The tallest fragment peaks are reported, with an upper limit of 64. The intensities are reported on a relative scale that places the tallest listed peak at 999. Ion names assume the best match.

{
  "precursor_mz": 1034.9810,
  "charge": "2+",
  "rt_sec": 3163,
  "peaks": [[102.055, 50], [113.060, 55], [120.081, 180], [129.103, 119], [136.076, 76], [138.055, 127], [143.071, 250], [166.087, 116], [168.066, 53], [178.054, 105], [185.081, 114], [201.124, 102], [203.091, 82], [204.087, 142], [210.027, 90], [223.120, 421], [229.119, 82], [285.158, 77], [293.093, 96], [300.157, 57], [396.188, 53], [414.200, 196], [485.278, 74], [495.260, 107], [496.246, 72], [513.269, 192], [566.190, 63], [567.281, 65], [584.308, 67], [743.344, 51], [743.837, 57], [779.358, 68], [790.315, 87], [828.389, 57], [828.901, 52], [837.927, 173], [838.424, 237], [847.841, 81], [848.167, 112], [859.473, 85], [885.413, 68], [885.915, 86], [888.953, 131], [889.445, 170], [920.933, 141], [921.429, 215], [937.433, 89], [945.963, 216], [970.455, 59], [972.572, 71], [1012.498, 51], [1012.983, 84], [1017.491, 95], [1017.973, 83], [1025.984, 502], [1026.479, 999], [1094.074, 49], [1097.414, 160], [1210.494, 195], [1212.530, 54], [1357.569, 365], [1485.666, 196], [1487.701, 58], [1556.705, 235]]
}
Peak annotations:
- y2, 293.093
- y5, 566.190
- y9, 1097.414
- y10, 1210.494
- y11, 1357.569
- y12, 1485.666
- y12++, 743.344
- y13, 1556.705
- y14++, 828.389
- y15++, 885.413
- y16++, 920.933
- y17++, 970.455
- b2, 229.119
- b3, 300.157
- b4, 414.200
- b5, 513.269
- b6, 584.308
- b8, 859.473
- b16++, 888.953
- b17++, 945.963
- b4-H2O, 396.188
- b5-H2O, 495.260
- b5-NH3, 496.246
- b6-NH3, 567.281
- a1, 102.055
- a2, 201.124
- a5, 485.278
- p-H2O++, 1025.984
- p-NH3++, 1026.479
- VAN internal, 285.158
- imm F, 120.081
- y15++ isotope, 885.915
- y16++ isotope, 921.429
Top candidate: EVANVAKFLC[Carbamidomethyl]RQSSGENC[Carbamidomethyl] (prob. 0.99)
Modified residues: carbamidomethylation on C10 and carbamidomethylation on C18 | Monoisotopic mass: 2067.9466 Da | Cleavages seen: 12 of 17 | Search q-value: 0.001 | Protein match: Polymeric immunoglobulin receptor (PIGR, P01833) | Position in protein: 262-279 | Measured neutral mass: 2067.947 Da | Order taken from the database: C10-S13, S14-E16

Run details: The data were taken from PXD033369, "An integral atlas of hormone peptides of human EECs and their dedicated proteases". Taxonomy: Homo sapiens. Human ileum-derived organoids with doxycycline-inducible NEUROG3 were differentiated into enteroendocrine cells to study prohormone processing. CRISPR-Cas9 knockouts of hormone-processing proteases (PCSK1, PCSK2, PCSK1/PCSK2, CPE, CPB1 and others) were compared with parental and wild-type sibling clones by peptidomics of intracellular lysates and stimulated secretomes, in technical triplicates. Sample details: genotype: wild type. Digestion: none; peptides measured without protease treatment. The instrument used was Orbitrap Exploris 480.